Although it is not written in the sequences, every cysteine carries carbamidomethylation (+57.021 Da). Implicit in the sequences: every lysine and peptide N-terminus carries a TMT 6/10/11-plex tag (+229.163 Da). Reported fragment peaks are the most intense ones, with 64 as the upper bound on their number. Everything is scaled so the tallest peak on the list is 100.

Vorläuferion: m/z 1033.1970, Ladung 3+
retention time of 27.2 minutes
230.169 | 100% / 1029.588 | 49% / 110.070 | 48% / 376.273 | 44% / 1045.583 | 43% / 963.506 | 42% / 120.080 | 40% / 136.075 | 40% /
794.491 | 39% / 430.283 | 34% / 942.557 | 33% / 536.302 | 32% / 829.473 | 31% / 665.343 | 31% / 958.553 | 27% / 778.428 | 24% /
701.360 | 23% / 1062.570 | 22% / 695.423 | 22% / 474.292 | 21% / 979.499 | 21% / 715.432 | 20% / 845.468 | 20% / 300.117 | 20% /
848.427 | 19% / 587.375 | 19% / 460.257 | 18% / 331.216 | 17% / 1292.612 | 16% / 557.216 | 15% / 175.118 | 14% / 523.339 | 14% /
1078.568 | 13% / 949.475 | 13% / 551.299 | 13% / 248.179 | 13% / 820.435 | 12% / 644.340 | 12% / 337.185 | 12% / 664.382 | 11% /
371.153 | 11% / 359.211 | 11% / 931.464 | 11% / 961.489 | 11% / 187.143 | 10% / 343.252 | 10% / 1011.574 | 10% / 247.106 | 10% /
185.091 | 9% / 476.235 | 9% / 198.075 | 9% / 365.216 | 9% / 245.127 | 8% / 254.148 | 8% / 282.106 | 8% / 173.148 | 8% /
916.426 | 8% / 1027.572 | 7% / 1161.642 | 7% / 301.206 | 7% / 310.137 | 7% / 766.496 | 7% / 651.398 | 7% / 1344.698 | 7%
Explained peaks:
- 376.273: y1 +K
- 536.302: y2 +C
- 665.343: y3 +E
- 778.428: y4 +L
- 963.506: y6 +GQ
- 1062.570: y7 +V
- 1161.642: y8 +V
- 343.252: b1 +L
- 474.292: b2 +M
- 587.375: b3 +L
- 715.432: b4 +Q
- 829.473: b5 +N
- 942.557: b6 +I
- 1029.588: b7 +S
- 1344.698: b10 +P[Oxidation]SD
- 1011.574: b7-H2O
- 136.075: immonium Y
- 230.169: tag ion
Putative peptide: LMLQNISP[Oxidation]SDAGEYTAVVGQLECK
How sure: good, 95%
Modified residues: oxidation on P8
Error: -6.0 ppm
Intensity explained: 43%
Bonds covered: 15 of 23
Observed mass: 3096.569 Da

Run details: Digestion protease: trypsin. Method used for fragmentation: HCD.